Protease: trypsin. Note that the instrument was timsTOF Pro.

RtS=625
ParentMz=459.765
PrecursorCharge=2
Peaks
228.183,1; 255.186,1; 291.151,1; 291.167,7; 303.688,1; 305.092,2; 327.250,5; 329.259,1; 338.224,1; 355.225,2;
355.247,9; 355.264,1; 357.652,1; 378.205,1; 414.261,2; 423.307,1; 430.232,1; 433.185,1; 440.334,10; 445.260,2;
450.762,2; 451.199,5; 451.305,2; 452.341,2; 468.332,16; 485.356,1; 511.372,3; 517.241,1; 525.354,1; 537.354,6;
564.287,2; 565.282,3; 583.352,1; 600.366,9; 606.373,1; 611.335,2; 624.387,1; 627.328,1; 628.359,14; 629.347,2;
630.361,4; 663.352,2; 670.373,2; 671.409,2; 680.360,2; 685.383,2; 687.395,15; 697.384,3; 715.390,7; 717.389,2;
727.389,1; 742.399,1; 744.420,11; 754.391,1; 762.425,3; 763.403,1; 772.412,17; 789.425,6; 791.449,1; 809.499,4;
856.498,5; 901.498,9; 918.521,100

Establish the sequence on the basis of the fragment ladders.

Since the precursor at m/z 459.765 has charge 2+, its neutral mass is 917.515 Da.

In the y series, reading runs from the C-terminus and begins at water plus a proton (19.018):
y ion 291.167: +272.149 = a stretch that the mass alone does not identify
y ion 451.199: +160.032 = C(+57.02)
y ion 564.287: +113.088 = L/I
y ion 663.352: +99.065 = V
y ion 762.425: +99.073 = V
The gap from the last y ion to the whole peptide (MH+) is 156.10, which corresponds to R

b series from the N-terminal end, starting value H+ (1.007):
b ion 355.247: +354.240 = a stretch that the mass alone does not identify
b ion 468.332: +113.085 = L/I
b ion 628.359: +160.027 = C(+57.02)
b ion 715.390: +87.031 = S
b ion 772.412: +57.022 = G
The gap from the last b ion to the whole peptide (MH+, less water) is 128.10, which corresponds to K

Answer: the peptide is RVVLC[+57.0215]SGK, with calculated mass 917.512 Da. Caveat: nothing in these steps tells L from I.

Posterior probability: 99%
Peak identities: 228.183 a2+, 291.167 y3+, 305.092 int(C[+57.0215]SG), 327.250 a3+, 338.224 b3-NH3+, 355.247 b3+, 433.185 y4-H2O+, 440.334 a4+, 450.762 precursor-H2O++, 451.199 y4+, 451.305 b4-NH3+, 468.332 b4+, 564.287 y5+, 600.366 a5+, 611.335 b5-NH3+, 628.359 b5+, 663.352 y6+, 687.395 a6+, 697.384 b6-H2O+, 715.390 b6+, 744.420 y7-H2O+, 754.391 b7-H2O+, 762.425 y7+, 772.412 b7+, 918.521 precursor+